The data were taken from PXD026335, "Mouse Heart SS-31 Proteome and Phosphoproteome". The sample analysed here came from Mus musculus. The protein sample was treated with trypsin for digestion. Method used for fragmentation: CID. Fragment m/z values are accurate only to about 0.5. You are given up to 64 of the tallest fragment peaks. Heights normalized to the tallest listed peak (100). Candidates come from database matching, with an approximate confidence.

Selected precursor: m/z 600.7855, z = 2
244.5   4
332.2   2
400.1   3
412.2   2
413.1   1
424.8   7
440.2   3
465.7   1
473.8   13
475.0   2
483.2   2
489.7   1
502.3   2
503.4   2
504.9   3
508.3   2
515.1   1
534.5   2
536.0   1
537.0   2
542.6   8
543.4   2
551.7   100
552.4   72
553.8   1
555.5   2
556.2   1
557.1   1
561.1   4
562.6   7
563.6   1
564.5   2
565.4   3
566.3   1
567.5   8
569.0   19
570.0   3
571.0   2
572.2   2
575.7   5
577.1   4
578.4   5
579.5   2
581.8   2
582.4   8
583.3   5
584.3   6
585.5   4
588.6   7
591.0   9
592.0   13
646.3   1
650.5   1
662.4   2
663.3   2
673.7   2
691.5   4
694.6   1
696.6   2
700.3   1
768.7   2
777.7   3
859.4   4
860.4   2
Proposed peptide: (ac)-PDPAKS(ph)APAPK 0.80
Observed mass: 1199.556 Da
Fragment assignments: 412.2 = y4, 473.8 = y9^2, 551.7 = p-98^2, 592.0 = p-18^2, 691.5 = b7-98, 859.4 = b9-98, 860.4 = b9-98 M+1